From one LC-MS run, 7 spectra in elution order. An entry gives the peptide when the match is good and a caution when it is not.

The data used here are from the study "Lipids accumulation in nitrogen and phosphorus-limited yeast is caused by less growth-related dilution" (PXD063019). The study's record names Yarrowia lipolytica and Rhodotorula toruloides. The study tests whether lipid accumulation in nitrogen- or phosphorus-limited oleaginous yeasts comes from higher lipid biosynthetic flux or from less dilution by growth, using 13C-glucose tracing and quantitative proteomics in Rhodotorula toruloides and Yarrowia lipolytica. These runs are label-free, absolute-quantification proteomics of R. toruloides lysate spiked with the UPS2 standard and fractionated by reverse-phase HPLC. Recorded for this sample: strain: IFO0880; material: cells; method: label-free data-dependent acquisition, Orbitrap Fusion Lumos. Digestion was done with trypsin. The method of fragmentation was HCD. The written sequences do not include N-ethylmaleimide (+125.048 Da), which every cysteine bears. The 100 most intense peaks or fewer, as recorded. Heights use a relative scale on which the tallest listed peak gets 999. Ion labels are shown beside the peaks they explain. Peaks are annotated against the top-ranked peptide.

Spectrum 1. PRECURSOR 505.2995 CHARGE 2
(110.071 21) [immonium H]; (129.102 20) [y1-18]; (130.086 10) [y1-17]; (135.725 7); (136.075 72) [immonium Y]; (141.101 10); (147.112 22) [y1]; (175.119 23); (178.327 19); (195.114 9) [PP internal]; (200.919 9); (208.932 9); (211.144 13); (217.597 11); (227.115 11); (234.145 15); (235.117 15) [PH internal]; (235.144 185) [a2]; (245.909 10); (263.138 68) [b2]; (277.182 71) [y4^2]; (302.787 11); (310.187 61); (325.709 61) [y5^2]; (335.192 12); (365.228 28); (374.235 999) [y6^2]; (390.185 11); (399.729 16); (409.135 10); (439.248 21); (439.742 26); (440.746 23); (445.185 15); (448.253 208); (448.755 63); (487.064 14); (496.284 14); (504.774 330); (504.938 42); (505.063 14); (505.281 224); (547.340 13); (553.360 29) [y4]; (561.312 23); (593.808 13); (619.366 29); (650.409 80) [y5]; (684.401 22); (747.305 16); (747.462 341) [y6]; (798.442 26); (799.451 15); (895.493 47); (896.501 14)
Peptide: YVPPHLRK
Confidence in the match: medium, 70%
Lower-ranked matches: other [very low, 30%]

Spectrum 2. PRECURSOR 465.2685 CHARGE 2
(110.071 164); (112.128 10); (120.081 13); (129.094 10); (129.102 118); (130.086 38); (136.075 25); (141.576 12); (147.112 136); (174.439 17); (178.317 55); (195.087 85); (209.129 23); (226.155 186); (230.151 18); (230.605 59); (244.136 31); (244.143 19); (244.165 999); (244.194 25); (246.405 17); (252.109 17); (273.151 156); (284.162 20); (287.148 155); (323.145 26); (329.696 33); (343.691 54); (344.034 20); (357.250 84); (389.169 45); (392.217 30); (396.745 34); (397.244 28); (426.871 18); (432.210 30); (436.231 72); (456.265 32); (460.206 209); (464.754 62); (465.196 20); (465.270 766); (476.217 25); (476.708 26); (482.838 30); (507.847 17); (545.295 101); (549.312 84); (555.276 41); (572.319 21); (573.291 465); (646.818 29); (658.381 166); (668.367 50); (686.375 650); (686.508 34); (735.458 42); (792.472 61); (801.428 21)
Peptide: none found

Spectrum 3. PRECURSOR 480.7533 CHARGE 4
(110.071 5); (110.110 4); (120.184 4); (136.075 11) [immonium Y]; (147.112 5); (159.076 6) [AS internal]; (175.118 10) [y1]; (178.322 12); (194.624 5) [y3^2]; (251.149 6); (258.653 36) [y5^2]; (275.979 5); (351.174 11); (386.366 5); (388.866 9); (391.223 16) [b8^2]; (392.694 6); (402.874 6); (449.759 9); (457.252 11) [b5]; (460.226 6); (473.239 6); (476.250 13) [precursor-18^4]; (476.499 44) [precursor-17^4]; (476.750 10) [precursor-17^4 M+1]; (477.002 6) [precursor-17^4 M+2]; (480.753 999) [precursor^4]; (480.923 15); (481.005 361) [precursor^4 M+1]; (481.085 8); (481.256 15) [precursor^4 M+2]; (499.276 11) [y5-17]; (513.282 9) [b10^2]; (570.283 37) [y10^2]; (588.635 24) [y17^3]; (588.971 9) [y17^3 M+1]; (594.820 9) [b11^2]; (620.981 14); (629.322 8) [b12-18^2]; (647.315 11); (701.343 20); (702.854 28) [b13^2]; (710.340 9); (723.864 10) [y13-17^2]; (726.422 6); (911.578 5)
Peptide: RASAAPARPFYSEGAGRR
Confidence in the match: fairly high, 90%
Modified residues: none; Molecular formula: C82H130N30O24; Theoretical neutral mass: 1918.9874 Da

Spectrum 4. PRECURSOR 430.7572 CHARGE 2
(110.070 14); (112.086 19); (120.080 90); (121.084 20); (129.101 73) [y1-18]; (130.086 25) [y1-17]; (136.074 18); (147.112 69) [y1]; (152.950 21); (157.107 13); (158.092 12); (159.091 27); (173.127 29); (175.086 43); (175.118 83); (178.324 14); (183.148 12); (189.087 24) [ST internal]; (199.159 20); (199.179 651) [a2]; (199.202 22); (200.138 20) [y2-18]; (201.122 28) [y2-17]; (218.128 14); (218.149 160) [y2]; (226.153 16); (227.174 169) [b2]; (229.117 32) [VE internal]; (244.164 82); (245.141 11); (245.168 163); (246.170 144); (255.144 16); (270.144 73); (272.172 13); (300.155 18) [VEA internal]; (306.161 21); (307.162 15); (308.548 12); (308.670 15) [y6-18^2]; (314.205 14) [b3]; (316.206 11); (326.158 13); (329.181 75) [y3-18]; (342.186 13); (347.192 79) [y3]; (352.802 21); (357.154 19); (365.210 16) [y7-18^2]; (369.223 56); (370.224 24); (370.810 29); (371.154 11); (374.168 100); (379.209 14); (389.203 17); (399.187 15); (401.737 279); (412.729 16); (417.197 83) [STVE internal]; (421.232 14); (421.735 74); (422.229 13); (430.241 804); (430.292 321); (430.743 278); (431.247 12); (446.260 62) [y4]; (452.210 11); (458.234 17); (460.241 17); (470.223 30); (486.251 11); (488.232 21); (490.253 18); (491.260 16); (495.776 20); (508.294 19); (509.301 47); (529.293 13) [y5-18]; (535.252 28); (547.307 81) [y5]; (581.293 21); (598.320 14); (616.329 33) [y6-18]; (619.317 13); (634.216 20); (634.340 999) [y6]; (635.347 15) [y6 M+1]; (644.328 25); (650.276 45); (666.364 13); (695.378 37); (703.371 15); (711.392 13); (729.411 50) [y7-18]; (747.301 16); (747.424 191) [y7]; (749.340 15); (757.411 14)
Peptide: LLSTVEAK
Confidence in the match: high, 99%
Modified residues: none; Molecular formula: C38H69N9O13; Theoretical neutral mass: 859.5015 Da

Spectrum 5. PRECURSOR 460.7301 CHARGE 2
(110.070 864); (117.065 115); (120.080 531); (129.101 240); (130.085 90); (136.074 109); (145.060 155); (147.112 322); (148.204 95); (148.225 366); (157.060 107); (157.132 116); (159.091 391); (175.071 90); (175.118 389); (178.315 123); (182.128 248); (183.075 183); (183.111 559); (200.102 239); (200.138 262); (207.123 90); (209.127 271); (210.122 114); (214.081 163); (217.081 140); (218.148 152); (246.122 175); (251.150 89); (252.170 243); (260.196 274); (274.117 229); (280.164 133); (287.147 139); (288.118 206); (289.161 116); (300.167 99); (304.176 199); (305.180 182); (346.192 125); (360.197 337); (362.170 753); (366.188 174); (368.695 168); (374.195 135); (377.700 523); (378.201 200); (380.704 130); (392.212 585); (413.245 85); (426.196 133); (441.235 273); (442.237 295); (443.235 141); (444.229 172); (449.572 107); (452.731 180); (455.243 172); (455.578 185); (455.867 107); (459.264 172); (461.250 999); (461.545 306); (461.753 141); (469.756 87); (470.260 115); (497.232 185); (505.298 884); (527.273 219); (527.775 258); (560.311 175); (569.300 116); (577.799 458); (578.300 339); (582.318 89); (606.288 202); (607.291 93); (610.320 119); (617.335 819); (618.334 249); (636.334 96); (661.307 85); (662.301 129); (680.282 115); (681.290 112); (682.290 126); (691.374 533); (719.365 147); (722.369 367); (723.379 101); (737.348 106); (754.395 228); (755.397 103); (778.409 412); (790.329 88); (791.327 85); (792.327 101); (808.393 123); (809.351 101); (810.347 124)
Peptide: no peptide assigned

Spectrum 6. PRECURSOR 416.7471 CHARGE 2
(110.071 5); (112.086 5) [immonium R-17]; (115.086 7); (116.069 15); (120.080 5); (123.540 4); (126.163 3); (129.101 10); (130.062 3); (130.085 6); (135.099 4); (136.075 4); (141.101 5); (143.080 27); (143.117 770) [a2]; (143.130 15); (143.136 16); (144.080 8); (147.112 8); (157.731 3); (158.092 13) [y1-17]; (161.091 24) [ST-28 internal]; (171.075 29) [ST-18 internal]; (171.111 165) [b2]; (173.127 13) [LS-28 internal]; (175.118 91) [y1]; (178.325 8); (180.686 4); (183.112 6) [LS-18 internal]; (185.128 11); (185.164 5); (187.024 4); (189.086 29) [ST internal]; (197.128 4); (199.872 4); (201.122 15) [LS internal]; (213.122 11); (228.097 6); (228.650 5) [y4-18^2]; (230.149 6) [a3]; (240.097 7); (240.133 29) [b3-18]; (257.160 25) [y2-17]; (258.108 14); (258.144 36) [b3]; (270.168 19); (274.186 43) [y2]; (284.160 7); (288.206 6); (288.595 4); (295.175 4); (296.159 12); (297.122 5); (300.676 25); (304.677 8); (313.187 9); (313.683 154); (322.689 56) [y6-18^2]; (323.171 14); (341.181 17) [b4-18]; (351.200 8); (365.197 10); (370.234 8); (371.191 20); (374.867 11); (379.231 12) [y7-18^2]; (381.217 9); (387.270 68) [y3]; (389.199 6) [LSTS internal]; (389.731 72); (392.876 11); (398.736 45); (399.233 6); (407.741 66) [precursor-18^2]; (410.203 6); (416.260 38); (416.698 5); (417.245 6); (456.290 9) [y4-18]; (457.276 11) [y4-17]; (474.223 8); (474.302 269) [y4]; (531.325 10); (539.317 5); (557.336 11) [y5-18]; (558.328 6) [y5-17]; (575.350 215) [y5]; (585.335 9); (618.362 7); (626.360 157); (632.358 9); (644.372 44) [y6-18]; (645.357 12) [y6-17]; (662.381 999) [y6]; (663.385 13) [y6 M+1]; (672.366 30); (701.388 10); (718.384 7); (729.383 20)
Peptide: GLSTSLVR
Confidence in the match: fairly high, 95%
Modified residues: none; Molecular formula: C35H65N11O12; Theoretical neutral mass: 831.4814 Da

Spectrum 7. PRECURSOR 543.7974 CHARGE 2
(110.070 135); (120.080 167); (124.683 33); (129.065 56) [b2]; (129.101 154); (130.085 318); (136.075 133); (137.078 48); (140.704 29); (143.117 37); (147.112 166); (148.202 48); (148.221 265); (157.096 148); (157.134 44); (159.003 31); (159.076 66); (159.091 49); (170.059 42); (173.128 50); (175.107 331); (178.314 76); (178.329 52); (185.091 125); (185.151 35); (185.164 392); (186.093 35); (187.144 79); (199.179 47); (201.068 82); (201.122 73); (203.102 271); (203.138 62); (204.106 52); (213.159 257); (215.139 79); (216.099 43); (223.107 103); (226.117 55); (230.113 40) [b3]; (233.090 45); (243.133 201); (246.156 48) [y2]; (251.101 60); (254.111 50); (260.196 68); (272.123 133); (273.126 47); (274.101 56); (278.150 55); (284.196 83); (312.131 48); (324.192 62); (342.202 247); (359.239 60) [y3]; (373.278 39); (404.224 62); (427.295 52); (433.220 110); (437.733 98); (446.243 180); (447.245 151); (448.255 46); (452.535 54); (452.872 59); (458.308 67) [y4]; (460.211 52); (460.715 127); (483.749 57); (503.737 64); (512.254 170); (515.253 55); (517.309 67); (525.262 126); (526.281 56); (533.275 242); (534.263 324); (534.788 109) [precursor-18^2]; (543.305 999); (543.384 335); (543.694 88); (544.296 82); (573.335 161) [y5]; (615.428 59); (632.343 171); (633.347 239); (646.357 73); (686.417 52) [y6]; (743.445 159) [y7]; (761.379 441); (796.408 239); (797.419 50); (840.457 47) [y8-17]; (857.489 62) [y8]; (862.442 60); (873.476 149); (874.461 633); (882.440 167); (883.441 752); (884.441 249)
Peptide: GATNGLDVLAR
Confidence in the match: fairly high, 90%
Modified residues: none; Molecular formula: C45H79N15O16; Theoretical neutral mass: 1085.5829 Da